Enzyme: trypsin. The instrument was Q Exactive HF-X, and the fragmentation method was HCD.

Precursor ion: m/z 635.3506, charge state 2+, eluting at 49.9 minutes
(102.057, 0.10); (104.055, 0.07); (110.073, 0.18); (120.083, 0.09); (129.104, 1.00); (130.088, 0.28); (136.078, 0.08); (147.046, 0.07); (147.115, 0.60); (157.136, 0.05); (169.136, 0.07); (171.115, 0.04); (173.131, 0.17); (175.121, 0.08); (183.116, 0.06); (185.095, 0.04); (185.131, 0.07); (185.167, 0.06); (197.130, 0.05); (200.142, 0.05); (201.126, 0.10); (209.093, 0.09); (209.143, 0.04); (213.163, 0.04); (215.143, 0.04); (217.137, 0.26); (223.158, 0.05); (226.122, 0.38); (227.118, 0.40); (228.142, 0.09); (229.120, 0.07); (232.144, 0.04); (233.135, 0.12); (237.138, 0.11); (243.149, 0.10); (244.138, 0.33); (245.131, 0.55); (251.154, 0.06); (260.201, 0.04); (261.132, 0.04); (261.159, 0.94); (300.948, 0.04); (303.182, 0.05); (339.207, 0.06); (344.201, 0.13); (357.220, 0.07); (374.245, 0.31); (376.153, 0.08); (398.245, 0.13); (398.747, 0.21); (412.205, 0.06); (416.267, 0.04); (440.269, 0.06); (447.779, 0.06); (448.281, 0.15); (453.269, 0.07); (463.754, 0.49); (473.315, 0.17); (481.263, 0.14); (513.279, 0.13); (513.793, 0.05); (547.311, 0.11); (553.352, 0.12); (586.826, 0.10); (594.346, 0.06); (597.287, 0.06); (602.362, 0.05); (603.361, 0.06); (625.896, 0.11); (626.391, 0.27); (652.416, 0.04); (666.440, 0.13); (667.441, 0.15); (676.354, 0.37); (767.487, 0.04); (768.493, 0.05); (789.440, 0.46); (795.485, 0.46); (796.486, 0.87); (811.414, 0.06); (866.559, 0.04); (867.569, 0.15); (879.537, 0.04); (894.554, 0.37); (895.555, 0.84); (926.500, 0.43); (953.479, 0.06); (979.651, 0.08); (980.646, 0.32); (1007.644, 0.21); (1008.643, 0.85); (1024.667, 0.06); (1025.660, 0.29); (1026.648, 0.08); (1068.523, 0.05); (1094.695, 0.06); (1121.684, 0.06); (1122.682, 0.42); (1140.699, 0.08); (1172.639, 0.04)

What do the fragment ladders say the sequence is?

At charge 2+, a precursor m/z of 635.3506 gives a neutral mass of 1268.687 Da.

y series (read from the C-terminus; start 19.018, water plus a proton):
y1 175.121: +156.103 = R
y2 232.144: +57.023 = G
y3 303.182: +71.038 = A
y4 416.267: +113.085 = L/I
y5 547.311: +131.044 = M
y6 676.354: +129.043 = E
y7 789.440: +113.086 = L/I
y8 926.500: +137.060 = H
y10 1172.639: +246.139 = a gap that could be F + V
The last y ion falls 97.05 short of MH+, which corresponds to P

b ladder from the N-terminus, baseline proton = 1.007:
b2 245.131: +244.124 = a gap that could be F + P, or L/I + M
b3 344.201: +99.070 = V
b4 481.263: +137.062 = H
b5 594.346: +113.083 = L/I

The complement of y 1172.639 lies 147.07 from b 245.131: F

The peptide matched here is PFVHIEMLAGR; its mass is calculated as 1268.670 Da. Telling L from I takes more than these masses.

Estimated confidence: confident, 99%
Labelled peaks: 175.121 [y1], 232.144 [y2], 303.182 [y3], 416.267 [y4], 547.311 [y5], 676.354 [y6], 789.440 [y7], 926.500 [y8], 463.754 [y8^2], 1172.639 [y10], 586.826 [y10^2], 245.131 [b2], 344.201 [b3], 481.263 [b4], 594.346 [b5], 227.118 [b2-18], 217.137 [a2], 453.269 [a4], 102.057 [immonium E], 104.055 [immonium M], 110.073 [immonium H], 120.083 [immonium F]
Probably co-isolated: SRPVLLEVLNK/2 at m/z 634.40, with 147.115 [y1], 261.159 [y2], 374.245 [y3], 440.269 [b4], 473.315 [y4], 553.352 [b5], 602.362 [y5], 666.440 [b6], 795.485 [b7], 894.554 [b8], 1007.644 [b9], 1121.684 [b10]